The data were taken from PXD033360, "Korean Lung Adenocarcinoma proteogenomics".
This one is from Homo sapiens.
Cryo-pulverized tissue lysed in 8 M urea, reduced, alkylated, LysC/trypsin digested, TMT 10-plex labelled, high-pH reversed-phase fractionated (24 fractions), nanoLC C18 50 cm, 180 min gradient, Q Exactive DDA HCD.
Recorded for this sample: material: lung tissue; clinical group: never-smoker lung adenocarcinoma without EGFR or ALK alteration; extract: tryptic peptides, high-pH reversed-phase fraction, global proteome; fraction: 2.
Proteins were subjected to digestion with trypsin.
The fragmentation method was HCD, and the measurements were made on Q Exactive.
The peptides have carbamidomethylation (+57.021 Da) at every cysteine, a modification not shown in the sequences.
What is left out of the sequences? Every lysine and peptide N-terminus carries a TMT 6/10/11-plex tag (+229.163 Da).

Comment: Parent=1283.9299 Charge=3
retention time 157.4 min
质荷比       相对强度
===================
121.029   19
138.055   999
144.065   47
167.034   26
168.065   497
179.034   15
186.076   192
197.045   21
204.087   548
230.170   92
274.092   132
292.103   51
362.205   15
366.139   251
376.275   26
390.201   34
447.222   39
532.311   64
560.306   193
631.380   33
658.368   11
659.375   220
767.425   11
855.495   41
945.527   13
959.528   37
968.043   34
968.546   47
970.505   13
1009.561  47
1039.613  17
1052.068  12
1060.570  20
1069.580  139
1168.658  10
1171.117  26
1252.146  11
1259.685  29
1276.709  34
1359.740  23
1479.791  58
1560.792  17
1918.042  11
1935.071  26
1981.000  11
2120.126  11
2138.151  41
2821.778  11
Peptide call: CGLVPVLAENYN[Glycan:HexNAc4Hex5NeuAc1]K via the M+1 peak
Confidence: 90%
PTMs: an N-glycan of composition HexNAc4Hex5NeuAc1 on N12; Calculated monoisotopic mass: 3847.7471 Da; Share of listed intensity explained: 91%; Bonds covered: 8 of 12; Source protein: Serotransferrin (TF, P02787); Protein's organism: Homo sapiens; Order not shown by the fragments: P5-V6, L7-A8, N10-N12
Annotated peaks: y1 at 376.28 | y4 at 767.43 | y9 at 1276.71 | b1 at 390.20 | b2 at 447.22 | b3 at 560.31 | b4 at 659.38 | b6 at 855.50 | b8 at 1039.61 | b9 at 1168.66 | y9-NH3 at 1259.69 | a1 at 362.21 | a3 at 532.31 | a4 at 631.38 | ox HexNAc fragment at 138.06 | ox HexNAc fragment at 144.07 | ox HexNAc-2H2O at 168.07 | ox HexNAc-H2O at 186.08 | ox HexNAc at 204.09 | ox NeuAc-H2O at 274.09 | ox NeuAc at 292.10 | ox HexHexNAc at 366.14 | Y0²⁺ at 968.04 | Y1²⁺ at 1069.58 | Y2²⁺ at 1171.12 | Y3²⁺ at 1252.15 | Y0 at 1935.07 | Y1 at 2138.15 | intact tag at 230.17 | Y0²⁺+i at 968.55